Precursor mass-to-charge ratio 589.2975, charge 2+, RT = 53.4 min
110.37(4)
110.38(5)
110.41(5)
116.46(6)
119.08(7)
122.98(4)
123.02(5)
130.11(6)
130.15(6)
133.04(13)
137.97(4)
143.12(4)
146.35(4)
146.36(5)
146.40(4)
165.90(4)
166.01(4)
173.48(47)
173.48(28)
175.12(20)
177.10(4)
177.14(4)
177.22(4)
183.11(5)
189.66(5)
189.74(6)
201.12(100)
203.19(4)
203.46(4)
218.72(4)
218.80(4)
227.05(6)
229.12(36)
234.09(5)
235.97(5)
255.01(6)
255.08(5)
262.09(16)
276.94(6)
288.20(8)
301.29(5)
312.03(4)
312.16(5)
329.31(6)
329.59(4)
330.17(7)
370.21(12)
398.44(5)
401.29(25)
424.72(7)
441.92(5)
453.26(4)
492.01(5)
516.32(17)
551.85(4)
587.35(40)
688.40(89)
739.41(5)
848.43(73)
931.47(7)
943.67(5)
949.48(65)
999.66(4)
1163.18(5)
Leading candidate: DLTC(+57.02)TADILR 99%
Modified residues: carbamidomethylation on C4; Bonds covered: 8 of 9; Organism: Nitratidesulfovibrio vulgaris
Fragment annotation: 133.04 immonium C(cam) | 175.12 y(1) | 201.12 a(2) | 229.12 b(2) | 234.09 int TC(+57.02)-CO | 262.09 int TC(+57.02) | 288.20 y(2) | 312.16 b(3)-H2O | 330.17 b(3) | 401.29 y(3) | 424.72 y(7)^2+ | 516.32 y(4) | 587.35 y(5) | 688.40 y(6) | 848.43 y(7) | 931.47 y(8)-H2O | 949.48 y(8)

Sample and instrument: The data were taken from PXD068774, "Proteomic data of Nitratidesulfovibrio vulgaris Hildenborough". The sample derives from Nitratidesulfovibrio vulgaris str. Hildenborough. The sample: strain: Hildenborough DSM 644; material: whole cell pellet; treatment: no sulfamethoxazole; dose: 0 µM; medium: hydrogen, acetate, sulfate; time: day 31, late stationary phase; extract: tryptic digest of crude extract. Digestion was done with trypsin. Run on Orbitrap Fusion, fragmented with HCD.